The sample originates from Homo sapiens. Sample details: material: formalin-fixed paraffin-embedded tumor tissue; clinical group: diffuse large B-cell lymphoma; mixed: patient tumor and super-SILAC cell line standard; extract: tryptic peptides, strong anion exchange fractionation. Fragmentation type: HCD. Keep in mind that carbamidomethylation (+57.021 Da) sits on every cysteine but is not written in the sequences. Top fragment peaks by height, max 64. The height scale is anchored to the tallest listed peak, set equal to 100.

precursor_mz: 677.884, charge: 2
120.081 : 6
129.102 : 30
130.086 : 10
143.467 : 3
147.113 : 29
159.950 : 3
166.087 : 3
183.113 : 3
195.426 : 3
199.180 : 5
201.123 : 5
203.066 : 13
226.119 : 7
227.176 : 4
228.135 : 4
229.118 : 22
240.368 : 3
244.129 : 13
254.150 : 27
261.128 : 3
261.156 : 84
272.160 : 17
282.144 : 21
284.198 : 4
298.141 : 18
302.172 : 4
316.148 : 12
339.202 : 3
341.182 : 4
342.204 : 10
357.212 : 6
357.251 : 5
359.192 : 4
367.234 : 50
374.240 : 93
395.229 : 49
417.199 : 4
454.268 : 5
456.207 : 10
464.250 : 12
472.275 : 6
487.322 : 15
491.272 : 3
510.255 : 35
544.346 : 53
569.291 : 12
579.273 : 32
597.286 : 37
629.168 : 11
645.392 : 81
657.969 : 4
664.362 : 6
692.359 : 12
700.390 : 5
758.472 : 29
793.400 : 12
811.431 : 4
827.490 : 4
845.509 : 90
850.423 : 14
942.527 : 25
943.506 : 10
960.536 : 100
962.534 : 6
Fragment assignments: 147.113 (y1+), 261.156 (y2+), 374.240 (y3+), 487.322 (y4+), 544.346 (y5+), 645.392 (y6+), 758.472 (y7+), 845.509 (y8+), 960.536 (y9+), 282.144 (b3+), 395.229 (b4+), 510.255 (b5+), 597.286 (b6+), 129.102 (y1-H2O+), 130.086 (y1-NH3+), 244.129 (y2-NH3+), 357.212 (y3-NH3+), 827.490 (y8-H2O+), 942.527 (y9-H2O+), 943.506 (y9-NH3+), 579.273 (b6-H2O+), 692.359 (b7-H2O+), 793.400 (b8-H2O+), 850.423 (b9-H2O+), 254.150 (a3+), 367.234 (a4+), 569.291 (a6+), 183.113 (int(SL-H2O)), 199.180 (int(LL-CO)), 201.123 (int(SL)), 203.066 (int(DS)), 227.176 (int(LL)), 228.135 (int(LN)), 229.118 (int(LD)), 272.160 (int(LTG)), 284.198 (int(GLL)), 298.141 (int(LDS-H2O)), 302.172 (int(SLT)), 316.148 (int(LDS)), 342.204 (int(LLD)), 359.192 (int(SLTG)), 417.199 (int(DSLT))
Candidates:
- (-17.03)-QGLLDSLTGILNK	0.99
Molecular formula: C60H103N15O20
Calculated monoisotopic mass: 1353.7504 Da
From protein: BPI fold-containing family A member 1 (BPIFA1, Q9NP55)
Organism: Homo sapiens